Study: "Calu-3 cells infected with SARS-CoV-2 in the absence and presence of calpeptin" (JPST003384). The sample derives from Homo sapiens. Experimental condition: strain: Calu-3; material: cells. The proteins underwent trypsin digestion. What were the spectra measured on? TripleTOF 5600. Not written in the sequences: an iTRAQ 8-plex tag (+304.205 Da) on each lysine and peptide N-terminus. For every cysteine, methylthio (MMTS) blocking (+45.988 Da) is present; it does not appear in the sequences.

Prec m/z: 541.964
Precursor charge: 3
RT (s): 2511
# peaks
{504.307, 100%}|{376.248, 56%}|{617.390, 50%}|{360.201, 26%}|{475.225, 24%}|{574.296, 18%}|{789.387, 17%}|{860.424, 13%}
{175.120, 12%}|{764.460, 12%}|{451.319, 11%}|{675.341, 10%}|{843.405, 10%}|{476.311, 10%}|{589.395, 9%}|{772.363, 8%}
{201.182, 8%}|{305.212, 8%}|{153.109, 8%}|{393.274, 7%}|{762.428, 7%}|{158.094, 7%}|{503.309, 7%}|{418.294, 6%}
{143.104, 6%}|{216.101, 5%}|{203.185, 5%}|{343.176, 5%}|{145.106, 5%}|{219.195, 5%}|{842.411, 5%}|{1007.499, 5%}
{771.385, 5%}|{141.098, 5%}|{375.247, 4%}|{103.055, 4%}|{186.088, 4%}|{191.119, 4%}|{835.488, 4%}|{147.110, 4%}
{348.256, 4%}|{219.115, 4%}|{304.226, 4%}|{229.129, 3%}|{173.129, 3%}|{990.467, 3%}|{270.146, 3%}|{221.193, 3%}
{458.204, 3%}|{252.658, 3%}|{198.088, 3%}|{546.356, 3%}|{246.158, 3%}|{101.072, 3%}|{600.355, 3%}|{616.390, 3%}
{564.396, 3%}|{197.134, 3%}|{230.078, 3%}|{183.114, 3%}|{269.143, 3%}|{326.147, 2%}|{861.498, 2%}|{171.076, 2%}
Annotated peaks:
y1 175.120
y2 246.158
y3 360.201
y4 475.225
y5 574.296
y6 675.341
y7 789.387
y8 860.424
y9 1007.499
b1 376.248
b2 504.307
b3 617.390
b4 764.460
b5 835.488
y1-NH3 158.094
y2-NH3 229.129
y3-NH3 343.176
y4-NH3 458.204
y7-H2O 771.385
y7-NH3 772.363
y8-H2O 842.411
y8-NH3 843.405
y9-NH3 990.467
b3-NH3 600.355
a1 348.256
a2 476.311
a3 589.395
int. AN 186.088
int. FA-CO 191.119
int. FA 219.115
int. DN 230.078
imm(Q) 101.072
whole tag 305.212
Best candidate: AQIFANTVDNAR
Certainty: 0.99
Formula: C63[13C]7H114N21[15N]O22
Calculated monoisotopic mass: 1622.8683 Da
Matched intensity: 76%
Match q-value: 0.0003
From protein: Keratin, type I cytoskeletal 18 (KRT18, P05783)
Position in protein: 138-149